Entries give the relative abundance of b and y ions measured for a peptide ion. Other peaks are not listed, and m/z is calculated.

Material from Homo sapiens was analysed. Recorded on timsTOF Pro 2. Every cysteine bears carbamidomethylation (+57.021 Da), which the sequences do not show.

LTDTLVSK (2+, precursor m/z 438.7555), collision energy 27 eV
```text
330.166(60) (b3)
333.213(89) (y3)
431.214(60) (b4)
446.297(63) (y4)
547.345(61) (y5)
643.366(43) (b6)
662.372(100) (y6)
763.420(57) (y7)
```

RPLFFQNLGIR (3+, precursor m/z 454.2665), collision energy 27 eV
```text
345.224(53) (y3)
367.245(49) (b3)
424.243(36) (y7(2+))
458.309(33) (y4)
514.314(100) (b4)
572.352(42) (y5)
661.382(30) (b5)
700.410(55) (y6)
789.441(50) (b6)
847.478(9) (y7)
903.484(35) (b7)
```

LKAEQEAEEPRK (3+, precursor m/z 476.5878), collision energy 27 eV
```text
365.198(70) (y6(2+))
400.267(49) (y3)
493.749(100) (y8(2+))
529.309(30) (y4)
593.789(45) (y10(2+))
657.836(54) (y11(2+))
658.352(71) (y5)
699.367(65) (b6)
729.389(42) (y6)
770.404(20) (b7)
858.432(45) (y7)
986.490(28) (y8)
```

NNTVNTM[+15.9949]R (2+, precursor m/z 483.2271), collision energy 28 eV
```text
229.093(32) (b2)
423.202(35) (y3)
537.245(100) (y4)
636.313(62) (y5)
737.361(71) (y6)
851.404(74) (y7)
```

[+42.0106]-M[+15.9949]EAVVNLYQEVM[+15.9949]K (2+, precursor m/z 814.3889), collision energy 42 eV
```text
294.148(100) (y2)
319.096(50) (b2)
390.133(74) (b3)
489.201(41) (b4)
522.259(56) (y4)
588.270(15) (b5)
650.318(63) (y5)
702.313(63) (b6)
813.381(75) (y6)
815.397(81) (b7)
926.465(34) (y7)
978.460(54) (b8)
1040.508(49) (y8)
1139.577(49) (y9)
1238.645(58) (y10)
1309.682(49) (y11)
1334.630(18) (b11)
```

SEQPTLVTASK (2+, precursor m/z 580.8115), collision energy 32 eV
```text
345.140(50) (b3)
406.230(64) (y4)
505.298(100) (y5)
618.382(42) (y6)
719.430(53) (y7)
816.483(67) (y8)
856.441(32) (b8)
944.541(12) (y9)
```

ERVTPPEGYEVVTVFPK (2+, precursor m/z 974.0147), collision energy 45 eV
```text
244.166(83) (y2)
391.234(100) (y3)
486.267(60) (b4)
490.302(56) (y4)
591.350(27) (y5)
690.419(52) (y6)
809.415(28) (b7)
1138.614(62) (y10)
1158.543(33) (b10)
1556.796(36) (b14)
```